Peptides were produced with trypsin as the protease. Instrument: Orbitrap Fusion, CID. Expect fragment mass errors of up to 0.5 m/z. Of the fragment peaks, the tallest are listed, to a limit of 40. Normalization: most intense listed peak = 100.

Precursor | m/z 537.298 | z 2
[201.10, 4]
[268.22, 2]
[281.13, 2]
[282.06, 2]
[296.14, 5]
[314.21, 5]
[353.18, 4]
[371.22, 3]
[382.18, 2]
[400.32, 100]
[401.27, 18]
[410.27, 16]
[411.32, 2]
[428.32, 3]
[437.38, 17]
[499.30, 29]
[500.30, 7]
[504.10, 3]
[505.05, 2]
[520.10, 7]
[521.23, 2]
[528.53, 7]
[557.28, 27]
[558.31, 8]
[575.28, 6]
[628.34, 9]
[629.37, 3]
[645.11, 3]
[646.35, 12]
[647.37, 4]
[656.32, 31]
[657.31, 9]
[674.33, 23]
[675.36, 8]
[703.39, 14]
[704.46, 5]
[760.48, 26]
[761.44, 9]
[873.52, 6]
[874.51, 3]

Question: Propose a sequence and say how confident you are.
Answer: EALGGFVPQR (very strong, 99%)

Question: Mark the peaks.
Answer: 201.10 -> b2, 296.14 -> b3-H2O, 314.21 -> b3, 353.18 -> b4-H2O, 371.22 -> b4, 382.18 -> y3-H2O, 400.32 -> y3, 401.27 -> y3 13C, 410.27 -> b5-H2O, 411.32 -> b5-H2O 13C, 428.32 -> b5, 437.38 -> y8 2+, 499.30 -> y4, 500.30 -> y4 13C, 557.28 -> b6-H2O, 558.31 -> b6-H2O 13C, 575.28 -> b6, 628.34 -> y5-H2O, 646.35 -> y5, 647.37 -> y5 13C, 656.32 -> b7-H2O, 657.31 -> b7-H2O 13C, 674.33 -> b7, 675.36 -> b7 13C, 703.39 -> y6, 704.46 -> y6 13C, 760.48 -> y7, 761.44 -> y7 13C, 873.52 -> y8, 874.51 -> y8 13C

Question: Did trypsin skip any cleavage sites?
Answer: No missed sites.

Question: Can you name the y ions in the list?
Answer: y3, y4, y5, y6, y7 and y8.

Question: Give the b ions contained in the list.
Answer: b2, b3, b4, b5, b6 and b7.

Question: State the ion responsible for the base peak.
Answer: The peak at m/z 400.32 is assigned to y3, which represents the last 3 residues (PQR), charge 1+.